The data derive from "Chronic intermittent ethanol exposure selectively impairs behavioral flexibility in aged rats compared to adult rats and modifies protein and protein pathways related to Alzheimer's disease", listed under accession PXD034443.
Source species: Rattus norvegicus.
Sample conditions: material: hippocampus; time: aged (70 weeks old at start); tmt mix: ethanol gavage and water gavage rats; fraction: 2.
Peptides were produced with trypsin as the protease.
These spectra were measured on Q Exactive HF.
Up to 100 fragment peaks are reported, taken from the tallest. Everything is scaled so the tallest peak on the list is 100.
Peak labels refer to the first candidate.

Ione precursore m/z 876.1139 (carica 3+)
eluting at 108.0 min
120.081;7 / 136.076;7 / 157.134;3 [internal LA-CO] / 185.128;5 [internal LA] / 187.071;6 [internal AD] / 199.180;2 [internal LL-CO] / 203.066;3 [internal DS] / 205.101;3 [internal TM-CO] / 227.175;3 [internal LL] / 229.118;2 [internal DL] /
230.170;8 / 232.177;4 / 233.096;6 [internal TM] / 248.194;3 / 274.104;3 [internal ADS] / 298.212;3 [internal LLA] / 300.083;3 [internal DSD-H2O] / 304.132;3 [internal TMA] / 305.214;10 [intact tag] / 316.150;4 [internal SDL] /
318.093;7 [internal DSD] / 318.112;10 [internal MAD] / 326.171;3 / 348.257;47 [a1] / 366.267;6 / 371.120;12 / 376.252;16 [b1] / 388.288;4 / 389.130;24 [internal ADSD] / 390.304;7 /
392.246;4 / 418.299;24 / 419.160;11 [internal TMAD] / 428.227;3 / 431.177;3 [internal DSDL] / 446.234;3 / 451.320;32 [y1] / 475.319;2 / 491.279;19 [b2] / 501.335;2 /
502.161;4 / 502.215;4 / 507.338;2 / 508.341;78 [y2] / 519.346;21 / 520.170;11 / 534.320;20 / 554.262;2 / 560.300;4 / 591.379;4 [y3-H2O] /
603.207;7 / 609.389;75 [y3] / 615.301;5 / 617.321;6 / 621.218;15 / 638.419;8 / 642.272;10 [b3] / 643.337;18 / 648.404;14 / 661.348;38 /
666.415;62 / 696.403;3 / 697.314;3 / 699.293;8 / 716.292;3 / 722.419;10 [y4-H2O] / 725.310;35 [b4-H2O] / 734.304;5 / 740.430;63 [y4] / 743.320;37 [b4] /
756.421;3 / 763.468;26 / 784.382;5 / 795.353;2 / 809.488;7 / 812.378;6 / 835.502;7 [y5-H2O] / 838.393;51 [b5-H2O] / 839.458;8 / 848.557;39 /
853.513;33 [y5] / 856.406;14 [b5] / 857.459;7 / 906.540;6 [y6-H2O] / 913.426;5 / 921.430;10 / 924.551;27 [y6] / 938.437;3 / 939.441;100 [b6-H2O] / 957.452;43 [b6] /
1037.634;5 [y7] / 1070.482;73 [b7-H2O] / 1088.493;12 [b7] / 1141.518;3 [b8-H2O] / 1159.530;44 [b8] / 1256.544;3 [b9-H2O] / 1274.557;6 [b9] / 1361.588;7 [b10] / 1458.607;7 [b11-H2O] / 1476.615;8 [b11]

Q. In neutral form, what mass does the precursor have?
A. Using (m/z − 1.00728) × 3, the mass is 2625.320 Da.

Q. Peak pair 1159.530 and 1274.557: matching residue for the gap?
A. The residue mass of aspartate (D) is 115.027, which matches the gap of 115.027.

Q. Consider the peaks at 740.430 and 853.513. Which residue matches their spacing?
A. With a residue mass of 113.084, leucine or isoleucine (L/I) matches the gap of 113.083.

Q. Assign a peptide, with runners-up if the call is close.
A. [TMTpro]-ADC[Trioxidation]TITMADSDLLALMTGK[TMTpro]
Assignment confidence: 90%

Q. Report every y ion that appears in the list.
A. y1, y2, y3, y4, y5, y6 and y7.

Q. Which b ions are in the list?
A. b1, b2, b3, b4, b5, b6, b7, b8, b9, b10 and b11.

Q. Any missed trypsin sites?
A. Count: 0.